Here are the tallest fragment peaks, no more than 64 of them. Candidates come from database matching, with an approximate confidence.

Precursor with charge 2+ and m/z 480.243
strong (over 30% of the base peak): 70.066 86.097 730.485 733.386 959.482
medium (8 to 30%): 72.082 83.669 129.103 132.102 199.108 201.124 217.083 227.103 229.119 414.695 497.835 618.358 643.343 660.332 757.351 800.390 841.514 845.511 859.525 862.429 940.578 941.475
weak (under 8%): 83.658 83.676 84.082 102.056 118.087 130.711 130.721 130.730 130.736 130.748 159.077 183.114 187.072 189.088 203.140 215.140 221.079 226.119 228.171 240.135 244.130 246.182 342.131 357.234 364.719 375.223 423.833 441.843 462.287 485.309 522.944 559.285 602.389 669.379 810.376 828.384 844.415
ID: PEDARTSAL
Match probability: 0.45
Alternative assignments: PEDTGTRAL (0.35); none of these (0.20)
Measured neutral mass: 958.471 Da
Peak annotations under the best match: y_1 132.102 | y_2 203.140 | y_6 618.358 | y_7 733.386 | y_8 862.429 | b_2 227.103 | b_3 342.131 | b_7 757.351 | b_8 828.384 | b_8++ 414.695 | y_8-H2O 844.415 | b_8-H2O 810.376 | a_2 199.108 | a_8 800.390 | parent 959.482 | P immonium 70.066 | L/I immonium 86.097 | E immonium 102.056

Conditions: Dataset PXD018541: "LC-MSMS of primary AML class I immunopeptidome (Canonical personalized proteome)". The biological material was derived from Homo sapiens. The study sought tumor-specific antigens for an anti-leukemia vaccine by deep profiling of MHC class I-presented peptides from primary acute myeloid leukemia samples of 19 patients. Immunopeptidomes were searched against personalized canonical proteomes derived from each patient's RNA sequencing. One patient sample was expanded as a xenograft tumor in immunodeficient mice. Sample conditions: material: xenograft tumor from NSG mouse; clinical group: acute myeloid leukemia; extract: MHC class I peptides. Enzyme: none (no digestion step). Acquisition instrument: Q Exactive HF.